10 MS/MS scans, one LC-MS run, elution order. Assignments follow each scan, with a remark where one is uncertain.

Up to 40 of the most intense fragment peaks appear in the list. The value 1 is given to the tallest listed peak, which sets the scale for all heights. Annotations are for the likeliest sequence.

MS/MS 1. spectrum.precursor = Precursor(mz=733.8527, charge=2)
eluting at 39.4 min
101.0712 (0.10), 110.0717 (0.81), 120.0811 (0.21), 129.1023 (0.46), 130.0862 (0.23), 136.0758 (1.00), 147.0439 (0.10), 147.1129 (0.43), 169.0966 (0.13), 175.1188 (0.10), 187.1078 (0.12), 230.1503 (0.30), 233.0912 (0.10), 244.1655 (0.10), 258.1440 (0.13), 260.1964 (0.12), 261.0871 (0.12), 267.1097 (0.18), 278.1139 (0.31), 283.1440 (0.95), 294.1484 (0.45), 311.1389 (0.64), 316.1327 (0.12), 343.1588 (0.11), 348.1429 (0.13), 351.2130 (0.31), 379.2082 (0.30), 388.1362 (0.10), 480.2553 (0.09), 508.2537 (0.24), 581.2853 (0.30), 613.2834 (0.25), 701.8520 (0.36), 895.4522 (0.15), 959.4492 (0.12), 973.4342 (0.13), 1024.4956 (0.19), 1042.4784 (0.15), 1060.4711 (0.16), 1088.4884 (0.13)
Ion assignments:
m/z 136.0758: Imm-Y
m/z 110.0717: Imm-H
m/z 129.1023: y1-H2O
m/z 294.1484: y2
m/z 147.1129: y1
m/z 701.8520: precursor-CH4SO 2+
m/z 351.2130: a4
m/z 278.1139: int(YN)
m/z 379.2082: b4
m/z 230.1503: y2-CH4SO
m/z 613.2834: y10 2+
m/z 508.2537: b5
m/z 130.0862: y1-NH3
m/z 1024.4956: y9-CH4SO
m/z 267.1097: int(HE)
m/z 1060.4711: b10
m/z 895.4522: y8-CH4SO
m/z 1088.4884: y9
m/z 973.4342: b9
m/z 959.4492: y8
m/z 101.0712: a2
m/z 480.2553: a5
Matches:
  AGIHETSYNSIM[Oxidation]K: firm
PTMs: oxidation on M12
Bond coverage: 7 of 12
Order not shown by the fragments: A1-I3, T6-N9

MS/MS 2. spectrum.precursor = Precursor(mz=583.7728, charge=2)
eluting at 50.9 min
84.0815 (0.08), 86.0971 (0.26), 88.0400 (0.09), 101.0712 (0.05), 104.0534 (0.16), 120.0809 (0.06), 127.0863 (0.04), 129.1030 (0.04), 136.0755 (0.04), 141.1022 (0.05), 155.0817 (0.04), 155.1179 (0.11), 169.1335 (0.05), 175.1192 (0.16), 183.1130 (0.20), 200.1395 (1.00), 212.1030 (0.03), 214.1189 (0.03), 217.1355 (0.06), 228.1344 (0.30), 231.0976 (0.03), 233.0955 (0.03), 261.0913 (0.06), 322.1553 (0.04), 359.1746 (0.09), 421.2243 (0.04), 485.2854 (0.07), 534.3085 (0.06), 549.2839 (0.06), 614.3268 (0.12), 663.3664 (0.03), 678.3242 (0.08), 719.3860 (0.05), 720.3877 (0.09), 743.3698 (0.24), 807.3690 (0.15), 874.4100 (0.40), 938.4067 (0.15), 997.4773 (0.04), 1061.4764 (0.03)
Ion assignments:
m/z 200.1395: a2
m/z 874.4100: y7-CH4SO
m/z 228.1344: b2
m/z 86.0971: Imm-L/I
m/z 743.3698: y6-CH4SO
m/z 104.0534: Imm-M
m/z 175.1192: y1
m/z 807.3690: y6
m/z 938.4067: y7
m/z 614.3268: y5-CH4SO
m/z 359.1746: b3
m/z 678.3242: y5
m/z 485.2854: y4-CH4SO
m/z 261.0913: int(ME)
m/z 549.2839: y4
m/z 101.0712: Imm-Q
m/z 322.1553: y2
m/z 421.2243: y3
m/z 233.0955: int(ME-CO)
Matches:
  NLMEEQVM[Oxidation]R isolated at M+1: firm
PTMs: oxidation on M8
Bond coverage: 7 of 8
Order not shown by the fragments: N1-L2

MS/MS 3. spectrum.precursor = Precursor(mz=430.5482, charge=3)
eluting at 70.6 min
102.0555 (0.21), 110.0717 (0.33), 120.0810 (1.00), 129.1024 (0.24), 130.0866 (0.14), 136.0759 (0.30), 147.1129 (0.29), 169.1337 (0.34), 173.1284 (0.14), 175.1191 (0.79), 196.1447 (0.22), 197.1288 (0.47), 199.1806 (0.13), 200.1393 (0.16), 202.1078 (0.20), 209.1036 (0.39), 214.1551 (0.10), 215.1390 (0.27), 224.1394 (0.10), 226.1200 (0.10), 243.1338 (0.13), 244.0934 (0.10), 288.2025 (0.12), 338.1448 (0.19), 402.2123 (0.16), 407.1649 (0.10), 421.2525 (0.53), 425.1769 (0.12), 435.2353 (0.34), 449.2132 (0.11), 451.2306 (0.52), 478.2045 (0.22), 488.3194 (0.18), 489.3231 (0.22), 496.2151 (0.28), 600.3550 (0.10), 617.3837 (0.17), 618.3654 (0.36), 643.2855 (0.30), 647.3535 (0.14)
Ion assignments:
m/z 120.0810: Imm-F
m/z 175.1191: y1
m/z 451.2306: y3
m/z 197.1288: int(PV)
m/z 209.1036: b2
m/z 169.1337: int(PV-CO)
m/z 110.0717: Imm-H
m/z 136.0759: Imm-Y
m/z 643.2855: b6
m/z 496.2151: b5
m/z 478.2045: b5-H2O
m/z 102.0555: Imm-E
m/z 338.1448: b3
m/z 647.3535: y5
m/z 425.1769: b4
m/z 226.1200: y3 2+
m/z 407.1649: b4-H2O
Matches:
  AHESAFPVP[Oxidation]YR: fair

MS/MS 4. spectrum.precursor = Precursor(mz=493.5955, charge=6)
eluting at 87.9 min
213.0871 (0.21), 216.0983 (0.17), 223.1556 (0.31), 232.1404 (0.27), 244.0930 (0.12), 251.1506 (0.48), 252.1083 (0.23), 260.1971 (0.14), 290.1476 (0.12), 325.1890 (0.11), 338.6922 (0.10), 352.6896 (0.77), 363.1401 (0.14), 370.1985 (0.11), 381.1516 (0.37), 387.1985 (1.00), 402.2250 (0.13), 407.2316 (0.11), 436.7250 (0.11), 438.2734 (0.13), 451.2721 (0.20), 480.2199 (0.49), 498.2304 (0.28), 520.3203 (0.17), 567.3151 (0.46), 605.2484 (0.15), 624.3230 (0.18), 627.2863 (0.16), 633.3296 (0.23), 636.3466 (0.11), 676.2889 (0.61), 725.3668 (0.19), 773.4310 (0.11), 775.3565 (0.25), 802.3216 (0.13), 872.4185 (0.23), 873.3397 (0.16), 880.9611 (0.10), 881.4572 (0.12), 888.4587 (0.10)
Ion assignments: -
Matches: no peptide assigned

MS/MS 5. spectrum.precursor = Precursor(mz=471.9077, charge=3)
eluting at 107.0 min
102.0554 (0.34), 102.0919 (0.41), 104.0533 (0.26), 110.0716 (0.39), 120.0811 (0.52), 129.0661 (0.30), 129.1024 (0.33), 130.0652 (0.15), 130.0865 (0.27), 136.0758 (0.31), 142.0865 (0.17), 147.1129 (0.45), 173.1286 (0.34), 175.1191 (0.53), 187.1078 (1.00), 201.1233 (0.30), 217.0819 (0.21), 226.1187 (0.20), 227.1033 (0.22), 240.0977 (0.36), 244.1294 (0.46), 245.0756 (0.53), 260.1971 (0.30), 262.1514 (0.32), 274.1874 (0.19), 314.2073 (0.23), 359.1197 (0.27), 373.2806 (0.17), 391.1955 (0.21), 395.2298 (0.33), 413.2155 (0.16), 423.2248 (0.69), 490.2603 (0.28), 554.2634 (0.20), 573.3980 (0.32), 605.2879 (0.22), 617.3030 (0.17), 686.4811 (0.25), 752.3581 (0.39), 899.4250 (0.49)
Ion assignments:
m/z 175.1191: y1
m/z 120.0811: Imm-F
m/z 899.4250: y7
m/z 752.3581: y6
m/z 173.1286: a2
m/z 102.0554: Imm-E
m/z 262.1514: y2
m/z 201.1233: b2
m/z 490.2603: y4
m/z 605.2879: y5
m/z 391.1955: y3
Matches:
  LSAGK[Carboxymethyl]FFDVESR: fair

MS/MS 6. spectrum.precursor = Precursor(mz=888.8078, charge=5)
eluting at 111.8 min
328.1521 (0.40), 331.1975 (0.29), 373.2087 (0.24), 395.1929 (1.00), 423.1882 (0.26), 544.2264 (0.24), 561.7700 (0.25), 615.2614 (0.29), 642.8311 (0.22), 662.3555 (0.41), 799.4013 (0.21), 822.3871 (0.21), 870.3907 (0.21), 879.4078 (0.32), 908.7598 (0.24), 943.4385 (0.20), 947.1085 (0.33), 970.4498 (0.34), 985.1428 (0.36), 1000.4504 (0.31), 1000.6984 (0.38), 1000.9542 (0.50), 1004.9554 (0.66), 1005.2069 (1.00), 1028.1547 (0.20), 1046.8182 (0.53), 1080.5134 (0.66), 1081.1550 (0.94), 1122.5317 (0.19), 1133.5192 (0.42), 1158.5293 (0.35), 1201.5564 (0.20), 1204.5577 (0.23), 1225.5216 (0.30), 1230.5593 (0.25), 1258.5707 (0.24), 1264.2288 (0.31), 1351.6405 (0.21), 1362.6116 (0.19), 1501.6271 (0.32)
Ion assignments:
m/z 395.1929: a4
m/z 1080.5134: y29 3+
m/z 1046.8182: y28 3+
m/z 1000.9542: y18 2+
m/z 662.3555: y6
m/z 328.1521: int(PET)
m/z 1158.5293: y31 3+
m/z 947.1085: y25 3+
m/z 1264.2288: y34 3+
m/z 331.1975: y3
m/z 615.2614: int(PETSEA)
m/z 423.1882: b4
m/z 1230.5593: y33 3+
m/z 561.7700: y10 2+
m/z 908.7598: y24 3+
m/z 544.2264: int(PETSE)
m/z 822.3871: y15 2+
m/z 799.4013: y7
m/z 1201.5564: y32 3+
m/z 943.4385: y17 2+
m/z 1122.5317: y10
m/z 1362.6116: y24 2+
Matches:
  TTGYPETSEAYTGELDTTDRIHDLEGTSFEHGEHPAYSPK isolated at M+1: good
PTMs: none
Bond coverage: 16 of 39
Order not shown by the fragments: T1-Y4, P5-E6, A10-Y11, G13-L15, T17-H22, L24-E25, G26-E30, H31-E33, P35-Y37, S38-K40

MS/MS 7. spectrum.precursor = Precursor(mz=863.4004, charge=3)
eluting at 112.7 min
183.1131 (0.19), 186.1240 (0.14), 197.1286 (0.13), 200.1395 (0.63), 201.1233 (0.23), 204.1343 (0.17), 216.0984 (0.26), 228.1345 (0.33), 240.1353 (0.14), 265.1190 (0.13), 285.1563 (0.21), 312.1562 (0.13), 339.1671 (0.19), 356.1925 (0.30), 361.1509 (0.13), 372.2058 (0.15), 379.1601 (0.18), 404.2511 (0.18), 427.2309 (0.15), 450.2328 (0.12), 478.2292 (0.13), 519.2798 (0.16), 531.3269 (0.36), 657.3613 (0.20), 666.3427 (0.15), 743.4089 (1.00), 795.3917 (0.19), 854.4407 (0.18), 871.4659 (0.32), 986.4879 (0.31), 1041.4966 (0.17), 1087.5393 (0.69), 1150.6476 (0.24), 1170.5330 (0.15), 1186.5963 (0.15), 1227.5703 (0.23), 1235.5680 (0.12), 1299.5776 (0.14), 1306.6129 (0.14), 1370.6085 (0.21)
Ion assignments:
m/z 743.4089: y7
m/z 1087.5393: y10
m/z 531.3269: y5
m/z 871.4659: y8
m/z 986.4879: y9
m/z 216.0984: int(TN)
m/z 201.1233: int(VT)
m/z 285.1563: int(NVA)
m/z 183.1131: int(VT-H2O)
m/z 854.4407: y8-NH3
m/z 379.1601: b3
m/z 427.2309: y8-H2O 2+
m/z 1186.5963: y11
m/z 372.2058: y7 2+
m/z 361.1509: b3-H2O
m/z 265.1190: b2
m/z 478.2292: b4
m/z 450.2328: a4
Matches:
  YTNVANDFTTNC[Carbamidomethyl]VTDQPDATLAR isolated at M+1: good
PTMs: carbamidomethylation on C12
Bond coverage: 9 of 22
Order not shown by the fragments: Y1-T2, A5-C12, P17-D18, A19-R23

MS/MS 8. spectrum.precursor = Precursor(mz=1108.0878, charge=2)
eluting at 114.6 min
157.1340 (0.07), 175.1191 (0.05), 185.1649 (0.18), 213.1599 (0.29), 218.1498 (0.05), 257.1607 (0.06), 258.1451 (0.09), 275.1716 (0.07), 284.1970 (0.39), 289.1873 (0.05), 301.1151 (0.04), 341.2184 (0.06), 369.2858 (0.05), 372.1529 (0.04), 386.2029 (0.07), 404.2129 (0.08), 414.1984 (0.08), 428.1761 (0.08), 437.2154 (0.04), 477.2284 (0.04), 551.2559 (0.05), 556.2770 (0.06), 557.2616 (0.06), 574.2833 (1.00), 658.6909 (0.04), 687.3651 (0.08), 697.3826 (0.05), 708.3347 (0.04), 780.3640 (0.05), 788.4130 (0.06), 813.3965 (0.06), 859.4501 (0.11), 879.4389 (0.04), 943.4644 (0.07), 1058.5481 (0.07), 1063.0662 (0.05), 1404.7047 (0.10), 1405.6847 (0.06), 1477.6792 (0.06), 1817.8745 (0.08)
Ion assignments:
m/z 574.2833: y5
m/z 284.1970: b3
m/z 213.1599: b2
m/z 185.1649: a2
m/z 859.4501: y8
m/z 1404.7047: y14
m/z 258.1451: y2-NH3
m/z 428.1761: int(PSDQ)
m/z 687.3651: y6
m/z 1817.8745: y19
m/z 275.1716: y2
m/z 1058.5481: y10
m/z 788.4130: y7
m/z 556.2770: y5-H2O
m/z 257.1607: y2-H2O
m/z 557.2616: y5-NH3
m/z 697.3826: b8
m/z 477.2284: y4
m/z 301.1151: int(GN[Deamidated]GA)
Matches:
  VIAIGN[Deamidated]GAISSTAAQATIPSDQK isolated at M+1: good
PTMs: deamidation on N6
Bond coverage: 12 of 22
Order not shown by the fragments: V1-I2, G5-A8, S10-A13, A14-Q15, S20-D21, Q22-K23

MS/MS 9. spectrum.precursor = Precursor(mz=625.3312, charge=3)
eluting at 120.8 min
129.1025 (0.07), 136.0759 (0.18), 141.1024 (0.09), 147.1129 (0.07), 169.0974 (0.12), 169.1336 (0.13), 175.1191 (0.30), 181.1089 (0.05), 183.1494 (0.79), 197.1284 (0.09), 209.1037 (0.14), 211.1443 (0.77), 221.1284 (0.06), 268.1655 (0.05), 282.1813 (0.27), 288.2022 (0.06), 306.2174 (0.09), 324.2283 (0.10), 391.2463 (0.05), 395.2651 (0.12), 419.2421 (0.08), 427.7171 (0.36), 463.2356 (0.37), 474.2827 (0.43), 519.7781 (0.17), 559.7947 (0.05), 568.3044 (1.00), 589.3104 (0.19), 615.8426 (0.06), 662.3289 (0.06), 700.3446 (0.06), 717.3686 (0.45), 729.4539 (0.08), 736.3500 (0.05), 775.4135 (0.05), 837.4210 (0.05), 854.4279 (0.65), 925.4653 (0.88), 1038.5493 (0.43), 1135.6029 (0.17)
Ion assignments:
m/z 136.0759: Imm-Y
m/z 729.4539: y7
m/z 129.1025: y1-H2O
m/z 147.1129: y1
m/z 837.4210: b8
Matches:
  TDSHPVSLSGYGVELAIK isolated at M+1: tentative

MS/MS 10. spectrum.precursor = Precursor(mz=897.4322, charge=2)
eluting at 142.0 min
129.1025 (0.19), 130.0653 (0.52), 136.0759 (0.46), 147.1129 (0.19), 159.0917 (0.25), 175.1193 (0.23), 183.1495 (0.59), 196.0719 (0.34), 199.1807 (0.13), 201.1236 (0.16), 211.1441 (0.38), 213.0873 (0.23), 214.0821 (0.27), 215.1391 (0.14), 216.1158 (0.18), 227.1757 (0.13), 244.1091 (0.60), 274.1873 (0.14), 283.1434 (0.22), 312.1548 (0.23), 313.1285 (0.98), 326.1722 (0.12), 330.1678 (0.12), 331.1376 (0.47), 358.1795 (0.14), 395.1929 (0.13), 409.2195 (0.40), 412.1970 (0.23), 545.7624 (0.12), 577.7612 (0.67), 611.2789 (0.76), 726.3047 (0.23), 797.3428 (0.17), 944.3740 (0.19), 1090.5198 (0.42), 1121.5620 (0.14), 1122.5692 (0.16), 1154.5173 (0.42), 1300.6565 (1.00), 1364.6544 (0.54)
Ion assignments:
m/z 1300.6565: y12-CH4SO
m/z 313.1285: b3-H2O
m/z 611.2789: y5
m/z 577.7612: y10 2+
m/z 244.1091: b2
m/z 183.1495: int(PL-CO)
m/z 1364.6544: y12
m/z 331.1376: b3
m/z 1154.5173: y10
m/z 1090.5198: y10-CH4SO
m/z 409.2195: y3
m/z 211.1441: int(PL)
m/z 159.0917: Imm-W
m/z 412.1970: b4-H2O
m/z 175.1193: y1
m/z 726.3047: y6
m/z 944.3740: y8
m/z 216.1158: a2
m/z 797.3428: y7
m/z 358.1795: int(PIM[Oxidation])
m/z 545.7624: y10-CH4SO 2+
Matches:
  GWSVPLPIM[Oxidation]AN[Deamidated]SDFSR: firm
PTMs: oxidation on M9 and deamidation on N11
Bond coverage: 10 of 15
Order not shown by the fragments: G1-W2, P5-L6, P7-I8, S12-D13, F14-S15

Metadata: Species listed for the study: Caenorhabditis elegans and Homo sapiens. Worm lysates were used for GFP-Trap or UV-crosslinked biotinylated-probe mRNA pull-down. Bound proteins were digested on-bead with the iST kit (trypsin) and measured label-free on a Q Exactive HF. The enzyme used for digestion was trypsin. The instrument in this experiment was Q Exactive HF; ions were fragmented by HCD.